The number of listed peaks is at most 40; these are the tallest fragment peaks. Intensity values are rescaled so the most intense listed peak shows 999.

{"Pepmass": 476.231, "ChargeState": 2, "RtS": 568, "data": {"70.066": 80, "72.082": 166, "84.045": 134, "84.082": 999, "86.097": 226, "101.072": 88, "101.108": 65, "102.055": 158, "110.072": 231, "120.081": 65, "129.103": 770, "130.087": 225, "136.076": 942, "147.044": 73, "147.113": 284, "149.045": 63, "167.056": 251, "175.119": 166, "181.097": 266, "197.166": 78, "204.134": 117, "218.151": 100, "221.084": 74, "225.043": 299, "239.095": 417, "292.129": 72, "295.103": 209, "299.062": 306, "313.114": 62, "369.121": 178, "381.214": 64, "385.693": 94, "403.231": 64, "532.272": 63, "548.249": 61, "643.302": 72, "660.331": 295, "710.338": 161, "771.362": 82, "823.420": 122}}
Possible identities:
1. ERFDAEGK (favoured, 80%)
2. YQQEVER (outside chance, 15%)
Assigned peaks (best match):
147.113 y1 +K
204.134 y2 +G
548.249 b4
129.103 y1-18
130.087 y1-17
102.055 a1
84.045 imm(E-18)
84.082 imm(K-17)
101.108 imm(K)
120.081 imm(F)

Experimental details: Proteolysis was carried out with trypsin. How were the ions fragmented? By HCD.